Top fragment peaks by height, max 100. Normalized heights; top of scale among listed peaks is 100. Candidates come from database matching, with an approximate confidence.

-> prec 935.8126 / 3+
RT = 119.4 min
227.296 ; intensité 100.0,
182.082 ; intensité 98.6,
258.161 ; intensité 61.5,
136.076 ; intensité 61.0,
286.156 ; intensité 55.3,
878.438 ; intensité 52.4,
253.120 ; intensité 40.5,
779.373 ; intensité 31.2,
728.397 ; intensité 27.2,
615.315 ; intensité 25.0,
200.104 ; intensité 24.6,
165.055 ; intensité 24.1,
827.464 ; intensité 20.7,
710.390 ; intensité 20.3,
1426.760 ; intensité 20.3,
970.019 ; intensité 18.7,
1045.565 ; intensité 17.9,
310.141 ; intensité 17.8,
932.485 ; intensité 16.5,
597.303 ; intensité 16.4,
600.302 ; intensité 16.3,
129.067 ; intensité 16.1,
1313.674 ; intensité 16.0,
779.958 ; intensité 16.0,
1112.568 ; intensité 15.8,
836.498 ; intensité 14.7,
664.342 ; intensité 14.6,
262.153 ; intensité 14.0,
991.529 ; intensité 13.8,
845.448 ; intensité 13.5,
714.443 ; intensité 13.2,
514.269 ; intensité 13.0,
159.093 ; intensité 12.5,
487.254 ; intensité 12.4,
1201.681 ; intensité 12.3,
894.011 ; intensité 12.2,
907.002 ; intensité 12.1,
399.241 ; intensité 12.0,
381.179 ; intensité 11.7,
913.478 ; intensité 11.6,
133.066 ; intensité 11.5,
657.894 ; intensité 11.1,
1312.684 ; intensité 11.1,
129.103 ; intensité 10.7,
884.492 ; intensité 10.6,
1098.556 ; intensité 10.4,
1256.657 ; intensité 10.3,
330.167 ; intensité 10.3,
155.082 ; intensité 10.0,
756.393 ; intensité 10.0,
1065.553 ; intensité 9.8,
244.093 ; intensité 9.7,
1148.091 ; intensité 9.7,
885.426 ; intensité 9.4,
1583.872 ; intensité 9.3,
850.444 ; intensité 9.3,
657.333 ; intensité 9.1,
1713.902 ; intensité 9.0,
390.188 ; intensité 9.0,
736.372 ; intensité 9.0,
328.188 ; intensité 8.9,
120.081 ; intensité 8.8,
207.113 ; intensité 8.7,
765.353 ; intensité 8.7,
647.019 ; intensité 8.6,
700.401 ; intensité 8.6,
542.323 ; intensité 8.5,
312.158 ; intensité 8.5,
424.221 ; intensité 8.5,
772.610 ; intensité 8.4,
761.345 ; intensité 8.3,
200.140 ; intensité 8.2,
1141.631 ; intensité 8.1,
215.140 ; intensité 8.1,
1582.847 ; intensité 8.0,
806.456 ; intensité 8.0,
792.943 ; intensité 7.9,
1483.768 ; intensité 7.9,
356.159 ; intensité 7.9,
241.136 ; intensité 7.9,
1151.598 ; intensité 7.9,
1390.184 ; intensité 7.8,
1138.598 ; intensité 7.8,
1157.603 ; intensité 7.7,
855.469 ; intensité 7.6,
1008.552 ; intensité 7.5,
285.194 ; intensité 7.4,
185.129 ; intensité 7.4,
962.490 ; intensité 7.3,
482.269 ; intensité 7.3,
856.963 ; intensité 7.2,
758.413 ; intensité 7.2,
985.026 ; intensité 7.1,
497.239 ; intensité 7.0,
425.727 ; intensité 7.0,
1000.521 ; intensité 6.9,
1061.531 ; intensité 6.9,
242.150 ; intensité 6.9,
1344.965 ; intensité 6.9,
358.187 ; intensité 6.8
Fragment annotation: y1 +Y (182.082) | y2 +A (253.120) | y3 +G (310.141) | y4 +A (381.179) | b2 +WV (286.156) | b3 +I (399.241) | b4 +D (514.269) | b5 +T (615.315) | b6 +I (728.397) | b7 +V (827.464) | b8 +G (884.492) | b10 +KE (1141.631) | b11 +D (1256.657) | b12 +G (1313.674) | b12^2 (657.333) | b13 +I (1426.760) | b14 +G (1483.768) | b15 +V (1582.847) | b17^2 +EN (913.478) | b18^2 +L (970.019) | b27^2 (1312.684) | y11-18 (962.490) | b5-18 (597.303) | b6-18 (710.390) | b22-17^2 (1112.568) | b23-17^2 (1148.091) | a2 (258.161) | a6 (700.401) | internal GA (129.067) | internal AI (185.129) | internal AGA (200.104) | internal TI (215.140) | internal GAI (242.150) | internal EN (244.093) | internal VGK (285.194) | internal IDT-18 (312.158) | internal VID (328.188) | internal IDT (330.167) | imm. Y (136.076) | imm. W (159.093)
Call: WVIDTIVGKEDGIGVENLTGSGAIAGAY (prob. 50%); else WVIDTIVGKEDGLGVENLTGSGAIAGAY (prob. 50%)

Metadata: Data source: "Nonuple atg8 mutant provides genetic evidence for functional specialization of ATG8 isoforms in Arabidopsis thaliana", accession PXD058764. The sample originates from Arabidopsis thaliana. Sample details: strain: Col-0; material: seedlings, 7-day-old; extract: streptavidin pull-down of biotinylated proteins, on-bead trypsin digest. The proteins had been digested by trypsin. Instrument: Orbitrap Exploris 480, HCD.